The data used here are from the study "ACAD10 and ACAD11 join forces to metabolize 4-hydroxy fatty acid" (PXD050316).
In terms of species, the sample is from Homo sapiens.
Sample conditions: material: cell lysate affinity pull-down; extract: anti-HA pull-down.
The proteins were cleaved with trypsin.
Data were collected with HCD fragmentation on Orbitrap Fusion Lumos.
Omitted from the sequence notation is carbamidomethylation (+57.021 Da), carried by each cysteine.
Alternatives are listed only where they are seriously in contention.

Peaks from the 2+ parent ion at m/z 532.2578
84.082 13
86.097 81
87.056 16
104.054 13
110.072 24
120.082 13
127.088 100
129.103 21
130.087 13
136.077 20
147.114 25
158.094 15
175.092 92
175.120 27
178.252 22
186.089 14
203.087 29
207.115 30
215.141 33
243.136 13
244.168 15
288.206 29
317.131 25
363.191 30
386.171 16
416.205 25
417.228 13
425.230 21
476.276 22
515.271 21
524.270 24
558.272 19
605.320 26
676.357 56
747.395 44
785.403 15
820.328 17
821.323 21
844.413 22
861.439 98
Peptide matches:
  AMNAAEITDK - 0.99
Monoisotopic mass: 1062.5016 Da | Precursor error: -0.5 ppm | Backbone bonds with an ion: 7 of 9 | Termini: one end was not made by the enzyme | Residues whose order the peaks leave open: A1-M2, T8-D9
Labelled peaks:
84.082 13 imm(K-NH3)
86.097 81 imm(L/I)
87.056 16 imm(N)
104.054 13 imm(M)
110.072 24 none
120.082 13 none
127.088 100 none
129.103 21 y1-H2O
130.087 13 y1-NH3
136.077 20 none
147.114 25 y1
158.094 15 internal-NA-CO
175.092 92 a2
175.120 27 none
178.252 22 none
186.089 14 internal-NA
203.087 29 b2
207.115 30 none
215.141 33 internal-IT
243.136 13 internal-EI
244.168 15 none
288.206 29 none
317.131 25 b3
363.191 30 y3
386.171 16 internal-NAAE
416.205 25 none
417.228 13 none
425.230 21 none
476.276 22 y4
515.271 21 none
524.270 24 none
558.272 19 none
605.320 26 y5
676.357 56 y6
747.395 44 y7
785.403 15 none
820.328 17 none
821.323 21 none
844.413 22 y8-NH3
861.439 98 y8